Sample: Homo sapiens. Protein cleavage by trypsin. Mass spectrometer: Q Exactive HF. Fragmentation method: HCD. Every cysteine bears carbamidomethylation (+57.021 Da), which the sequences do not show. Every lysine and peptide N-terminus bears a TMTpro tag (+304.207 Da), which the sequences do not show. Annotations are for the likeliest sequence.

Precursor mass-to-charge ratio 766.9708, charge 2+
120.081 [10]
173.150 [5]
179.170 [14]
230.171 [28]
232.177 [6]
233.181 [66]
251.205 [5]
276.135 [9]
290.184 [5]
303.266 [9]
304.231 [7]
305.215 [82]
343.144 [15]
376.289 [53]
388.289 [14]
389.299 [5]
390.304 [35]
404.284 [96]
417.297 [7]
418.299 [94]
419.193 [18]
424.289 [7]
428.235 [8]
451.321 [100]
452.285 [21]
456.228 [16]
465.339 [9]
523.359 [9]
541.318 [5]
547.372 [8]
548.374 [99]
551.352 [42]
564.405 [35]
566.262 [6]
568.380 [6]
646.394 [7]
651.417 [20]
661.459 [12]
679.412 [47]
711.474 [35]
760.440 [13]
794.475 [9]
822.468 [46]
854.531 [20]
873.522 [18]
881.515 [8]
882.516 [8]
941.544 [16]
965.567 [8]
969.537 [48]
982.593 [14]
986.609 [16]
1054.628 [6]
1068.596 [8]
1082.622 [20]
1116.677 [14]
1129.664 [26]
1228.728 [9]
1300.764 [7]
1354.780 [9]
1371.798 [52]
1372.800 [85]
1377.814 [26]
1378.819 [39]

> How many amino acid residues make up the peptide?
Length: 7 residues.

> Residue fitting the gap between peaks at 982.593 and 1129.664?
Taking the difference yields 147.071, in agreement with phenylalanine (F), residue mass 147.068.

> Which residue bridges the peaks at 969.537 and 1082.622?
The gap comes to 113.085. The residue that fits is leucine or isoleucine (L/I), residue mass 113.084.

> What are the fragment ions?
451.321 → y1 +K
564.405 → y2 +I
711.474 → y3 +F
854.531 → y4 +E[Methyl]
982.593 → y5 +Q
1129.664 → y6 +F
404.284 → b1 +V
551.352 → b2 +F
679.412 → b3 +Q
822.468 → b4 +E[Methyl]
969.537 → b5 +F
1082.622 → b6 +I
965.567 → y5-NH3
376.289 → a1
523.359 → a2
651.417 → a3
794.475 → a4
941.544 → a5
1054.628 → a6
419.193 → internal FQE[Methyl]
566.262 → internal FQE[Methyl]F
120.081 → imm. F
305.215 → whole tag

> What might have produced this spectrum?
1. VFQE[Methyl]FIK	90%

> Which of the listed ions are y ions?
y1, y2, y3, y4, y5 and y6.

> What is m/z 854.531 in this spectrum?
m/z 854.531 is y4: the last 4 residues (EFIK), charge 1+.

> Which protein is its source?
Annexin A6 (ANXA6, P08133), residues 562 to 568.

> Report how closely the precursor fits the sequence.
The error is +0.7 ppm relative to the theoretical m/z of 766.9702.